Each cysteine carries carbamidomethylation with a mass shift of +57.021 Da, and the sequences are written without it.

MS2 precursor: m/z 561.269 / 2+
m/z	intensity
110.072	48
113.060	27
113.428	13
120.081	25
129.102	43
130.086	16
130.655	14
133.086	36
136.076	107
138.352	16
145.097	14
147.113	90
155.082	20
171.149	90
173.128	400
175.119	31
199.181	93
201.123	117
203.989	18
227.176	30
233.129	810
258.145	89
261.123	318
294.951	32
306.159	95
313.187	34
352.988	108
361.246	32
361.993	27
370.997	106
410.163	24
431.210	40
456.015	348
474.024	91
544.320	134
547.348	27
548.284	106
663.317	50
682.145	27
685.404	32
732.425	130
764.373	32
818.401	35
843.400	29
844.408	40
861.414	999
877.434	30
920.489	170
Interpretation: PYPTDLEMR (99%)
PTMs: none | Calculated monoisotopic mass: 1120.5223 Da | Explained intensity: 49% | Bond coverage: 5 of 8 | Protein: Mediator of RNA polymerase II transcription subunit 4 (MED4, Q9NPJ6) | Location: 175-183 | Precursor neutral mass: 1120.523 Da
Matched peaks: 136.076 (imm. Y), 175.119 (y1), 233.129 (a2), 261.123 (b2), 306.159 (y2), 431.210 (y7^2), 548.284 (y4), 663.317 (y5), 843.400 (y7-18), 861.414 (y7)

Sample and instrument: Material from Homo sapiens was analysed. Cleavage enzyme: trypsin. Fragmented by HCD.